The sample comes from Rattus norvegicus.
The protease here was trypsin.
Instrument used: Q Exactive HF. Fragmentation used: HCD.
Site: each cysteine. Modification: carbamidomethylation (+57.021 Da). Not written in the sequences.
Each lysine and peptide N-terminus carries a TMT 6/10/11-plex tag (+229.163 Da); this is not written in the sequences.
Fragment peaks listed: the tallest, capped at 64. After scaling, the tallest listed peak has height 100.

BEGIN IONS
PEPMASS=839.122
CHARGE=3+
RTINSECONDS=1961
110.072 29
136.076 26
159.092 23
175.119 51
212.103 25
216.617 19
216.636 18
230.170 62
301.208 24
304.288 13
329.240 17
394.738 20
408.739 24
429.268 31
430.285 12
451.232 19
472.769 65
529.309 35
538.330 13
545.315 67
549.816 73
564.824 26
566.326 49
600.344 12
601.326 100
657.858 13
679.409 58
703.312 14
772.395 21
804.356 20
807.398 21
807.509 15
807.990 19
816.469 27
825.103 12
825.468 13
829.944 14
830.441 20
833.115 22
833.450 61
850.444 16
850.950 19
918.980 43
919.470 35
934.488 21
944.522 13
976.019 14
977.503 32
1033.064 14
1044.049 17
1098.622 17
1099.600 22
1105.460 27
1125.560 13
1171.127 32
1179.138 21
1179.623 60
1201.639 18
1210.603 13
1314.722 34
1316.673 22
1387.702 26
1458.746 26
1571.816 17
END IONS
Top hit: AQHLHQLAADTYKEFER - 0.99
Elemental formula: C107[13C]8H177N29[15N]2O32 | Theoretical neutral mass: 2514.3385 Da | Matched intensity: 59% | Bond coverage: 12 of 16 | Species: Rattus norvegicus | Order not fixed by the main ion series: T11-E14, F15-E16
Assigned peaks: 110.072 -> Imm-H | 136.076 -> Imm-Y | 175.119 -> y1 | 230.170 -> tag ion | 301.208 -> b1 | 408.739 -> b5 2+ | 429.268 -> b2 | 451.232 -> y3 | 472.769 -> b6 2+ | 529.309 -> b7 2+ | 538.330 -> a3 | 564.824 -> b8 2+ | 566.326 -> b3 | 600.344 -> b9 2+ | 601.326 -> y7 2+ | 657.858 -> b10 2+ | 679.409 -> b4 | 816.469 -> b5 | 833.115 -> precursor-H2O 3+ | 833.450 -> precursor-NH3 3+ | 850.444 -> y12 2+ | 850.950 -> y12 2+ isotope | 918.980 -> y13 2+ | 944.522 -> b6 | 1033.064 -> b14 2+ | 1044.049 -> y15 2+ | 1171.127 -> b16 2+ | 1201.639 -> y7 | 1314.722 -> b10 | 1316.673 -> y8 | 1387.702 -> y9 | 1458.746 -> y10 | 1571.816 -> y11